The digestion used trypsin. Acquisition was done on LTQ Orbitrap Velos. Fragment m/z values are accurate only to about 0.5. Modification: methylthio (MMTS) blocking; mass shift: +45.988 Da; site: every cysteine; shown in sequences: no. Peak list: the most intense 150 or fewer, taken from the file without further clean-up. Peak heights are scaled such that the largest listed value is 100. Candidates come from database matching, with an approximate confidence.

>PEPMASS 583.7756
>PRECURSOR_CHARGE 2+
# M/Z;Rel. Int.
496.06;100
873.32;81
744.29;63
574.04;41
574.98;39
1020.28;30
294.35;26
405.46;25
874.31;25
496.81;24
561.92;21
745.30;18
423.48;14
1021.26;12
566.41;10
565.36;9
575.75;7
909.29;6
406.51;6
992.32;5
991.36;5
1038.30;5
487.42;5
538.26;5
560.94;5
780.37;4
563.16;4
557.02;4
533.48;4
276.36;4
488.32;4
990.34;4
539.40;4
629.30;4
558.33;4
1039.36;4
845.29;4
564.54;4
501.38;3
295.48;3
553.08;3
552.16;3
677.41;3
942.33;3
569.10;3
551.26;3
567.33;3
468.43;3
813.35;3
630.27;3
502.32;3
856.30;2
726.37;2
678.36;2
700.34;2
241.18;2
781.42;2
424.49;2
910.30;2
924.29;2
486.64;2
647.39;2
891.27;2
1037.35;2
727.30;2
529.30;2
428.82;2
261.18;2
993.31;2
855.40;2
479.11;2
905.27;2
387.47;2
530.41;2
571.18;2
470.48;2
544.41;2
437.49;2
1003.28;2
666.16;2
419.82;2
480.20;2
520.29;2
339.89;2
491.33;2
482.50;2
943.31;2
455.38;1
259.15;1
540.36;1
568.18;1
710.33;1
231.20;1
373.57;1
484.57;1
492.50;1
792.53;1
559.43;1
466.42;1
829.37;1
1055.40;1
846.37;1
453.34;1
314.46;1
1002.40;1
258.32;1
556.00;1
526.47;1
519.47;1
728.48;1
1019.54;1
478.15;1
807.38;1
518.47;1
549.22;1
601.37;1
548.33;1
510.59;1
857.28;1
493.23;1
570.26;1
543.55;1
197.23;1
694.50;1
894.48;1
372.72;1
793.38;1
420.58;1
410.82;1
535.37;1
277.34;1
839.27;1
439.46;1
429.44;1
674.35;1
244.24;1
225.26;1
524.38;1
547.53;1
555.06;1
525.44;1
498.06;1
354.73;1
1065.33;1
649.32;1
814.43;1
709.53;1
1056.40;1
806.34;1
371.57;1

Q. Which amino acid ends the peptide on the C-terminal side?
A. Lysine, written K.

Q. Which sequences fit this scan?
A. TRENQDEFK (99%)

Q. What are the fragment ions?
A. 294.35 = y2 +FK, 423.48 = y3 +E, 538.26 = y4 +D, 780.37 = y6 +NQ, 909.29 = y7 +E, 501.38 = b4, 629.30 = b5 +Q, 744.29 = b6 +D, 873.32 = b7 +E, 1020.28 = b8 +F, 241.18 = b2-NH3, 726.37 = b6-H2O, 856.30 = b7-NH3, 424.49 = y3 M+1, 745.30 = b6 M+1, 781.42 = y6 M+1, 857.28 = b7-NH3 M+1, 874.31 = b7 M+1, 910.30 = y7 M+1, 1021.26 = b8 M+1